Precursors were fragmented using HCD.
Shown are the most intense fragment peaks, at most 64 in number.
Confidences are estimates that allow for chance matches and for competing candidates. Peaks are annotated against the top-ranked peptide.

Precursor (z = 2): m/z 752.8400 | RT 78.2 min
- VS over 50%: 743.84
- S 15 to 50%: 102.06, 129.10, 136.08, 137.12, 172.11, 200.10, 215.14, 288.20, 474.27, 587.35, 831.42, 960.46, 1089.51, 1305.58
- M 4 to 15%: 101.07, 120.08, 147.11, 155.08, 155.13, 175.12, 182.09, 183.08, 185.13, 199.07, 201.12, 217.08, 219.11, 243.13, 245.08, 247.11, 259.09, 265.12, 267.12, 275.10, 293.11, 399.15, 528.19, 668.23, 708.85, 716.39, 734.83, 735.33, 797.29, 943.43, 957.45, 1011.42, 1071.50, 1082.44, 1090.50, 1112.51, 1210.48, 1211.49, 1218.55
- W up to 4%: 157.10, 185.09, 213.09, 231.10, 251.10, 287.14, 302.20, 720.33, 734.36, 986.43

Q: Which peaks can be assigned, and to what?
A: a1 at 101.07, imm. E at 102.06, a2 at 172.11, y1 at 175.12, b2-H2O at 182.09, b2-NH3 at 183.08, internal SE-H2O at 199.07, b2 at 200.10, internal EL-CO at 215.14, internal SE at 217.08, internal EE-CO at 231.10, internal EL at 243.13, internal ED at 245.08, internal EE at 259.09, b3 at 287.14, y2 at 288.20, b4-NH3 at 399.15, y4 at 474.27, b5-NH3 at 528.19, y5 at 587.35, y6 at 716.39, parent-H2O++ at 743.84, y7 at 831.42, y8-NH3 at 943.43, y8 at 960.46, y9-H2O at 1071.50, y9 at 1089.51, y10 at 1218.55, y11 at 1305.58

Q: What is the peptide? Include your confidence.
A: QASEEEDELGELR [high, 99%]

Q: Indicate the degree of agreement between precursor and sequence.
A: Calculation gives m/z 752.8417, hence an error of -2.3 ppm.